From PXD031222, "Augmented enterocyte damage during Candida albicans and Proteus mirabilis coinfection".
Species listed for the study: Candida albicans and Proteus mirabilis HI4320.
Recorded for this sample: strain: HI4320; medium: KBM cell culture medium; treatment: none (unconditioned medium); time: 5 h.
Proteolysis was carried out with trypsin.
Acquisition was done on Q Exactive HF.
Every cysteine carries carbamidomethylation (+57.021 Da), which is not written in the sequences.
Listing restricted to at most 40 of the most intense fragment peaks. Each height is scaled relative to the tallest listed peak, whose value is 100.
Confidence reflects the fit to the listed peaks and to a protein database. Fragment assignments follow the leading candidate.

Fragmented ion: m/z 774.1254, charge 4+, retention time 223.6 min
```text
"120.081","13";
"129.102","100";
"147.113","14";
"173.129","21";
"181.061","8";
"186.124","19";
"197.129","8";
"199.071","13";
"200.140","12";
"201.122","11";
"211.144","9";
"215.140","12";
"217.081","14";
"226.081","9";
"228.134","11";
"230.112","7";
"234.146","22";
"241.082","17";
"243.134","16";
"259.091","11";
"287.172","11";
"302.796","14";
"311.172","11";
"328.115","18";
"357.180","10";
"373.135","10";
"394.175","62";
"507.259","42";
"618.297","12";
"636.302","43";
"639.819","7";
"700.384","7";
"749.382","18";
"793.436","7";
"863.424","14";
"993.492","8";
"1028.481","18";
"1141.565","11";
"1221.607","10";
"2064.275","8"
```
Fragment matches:
ion	m/z
y1-H2O	129.102
y3	394.175
y5	636.302
y4	507.259
y2	234.146
y6	749.382
y1	147.113
y7	863.424
immonium F	120.081
y5-H2O	618.297
b3	287.172
internal EEN	373.135
Ranking:
1. TGKPLFSSHMIDLSEESLEENIEICSK	fairly confident
Monoisotopic mass: 3092.4682 Da; Precursor error: +1.4 ppm; Matched intensity: 52%; Cleavages seen: 8 of 26; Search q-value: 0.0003; Source protein: Fructose-bisphosphate aldolase (fbaA, B4EUH9); Location: 134-160; Neutral mass: 3092.472 Da